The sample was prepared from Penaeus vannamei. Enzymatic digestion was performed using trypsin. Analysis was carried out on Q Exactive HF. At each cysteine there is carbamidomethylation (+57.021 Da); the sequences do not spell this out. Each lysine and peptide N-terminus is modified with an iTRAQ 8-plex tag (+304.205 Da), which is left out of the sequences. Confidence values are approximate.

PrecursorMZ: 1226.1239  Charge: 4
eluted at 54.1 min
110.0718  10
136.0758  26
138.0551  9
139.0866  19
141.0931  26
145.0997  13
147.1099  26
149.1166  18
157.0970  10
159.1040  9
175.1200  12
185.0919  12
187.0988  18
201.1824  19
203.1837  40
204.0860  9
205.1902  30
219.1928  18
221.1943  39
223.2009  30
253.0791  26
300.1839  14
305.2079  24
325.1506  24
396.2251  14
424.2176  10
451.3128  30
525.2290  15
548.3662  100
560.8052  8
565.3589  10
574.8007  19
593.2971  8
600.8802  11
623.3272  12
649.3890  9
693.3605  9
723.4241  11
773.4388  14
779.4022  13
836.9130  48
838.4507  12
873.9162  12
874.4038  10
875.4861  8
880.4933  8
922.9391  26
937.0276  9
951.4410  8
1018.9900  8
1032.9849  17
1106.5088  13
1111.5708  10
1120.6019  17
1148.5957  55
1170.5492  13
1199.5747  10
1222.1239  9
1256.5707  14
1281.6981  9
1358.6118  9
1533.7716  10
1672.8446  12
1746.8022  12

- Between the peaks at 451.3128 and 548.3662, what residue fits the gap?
  Subtraction gives 97.0534, which matches the residue mass of proline (P) (97.0528).

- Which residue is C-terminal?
  K (lysine).

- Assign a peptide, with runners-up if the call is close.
  - TSRPESWPPSQN[+0.9840]GDGYFQGDGFLTVLVDSEEYGKPK (high)

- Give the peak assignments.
  451.3128 = y1 | 548.3662 = y2 | 600.8802 = y5^2 | 773.4388 = y8^2 | 880.4933 = y10^2 | 937.0276 = y11^2 | 1281.6981 = y18^2 | 649.3890 = b3 | 875.4861 = b5 | 1148.5957 = b7 | 574.8007 = b7^2 | 623.3272 = b8^2 | 779.4022 = b11^2 | 1672.8446 = b12 | 836.9130 = b12^2 | 922.9391 = b14^2 | 951.4410 = b15^2 | 1032.9849 = b16^2 | 1106.5088 = b17^2 | 1170.5492 = b18^2 | 1256.5707 = b20^2 | 1358.6118 = b22^2 | 1120.6019 = a7 | 157.0970 = internal PS-CO | 185.0919 = internal PS | 525.2290 = internal PPSQN[+0.9840] | 136.0758 = immonium Y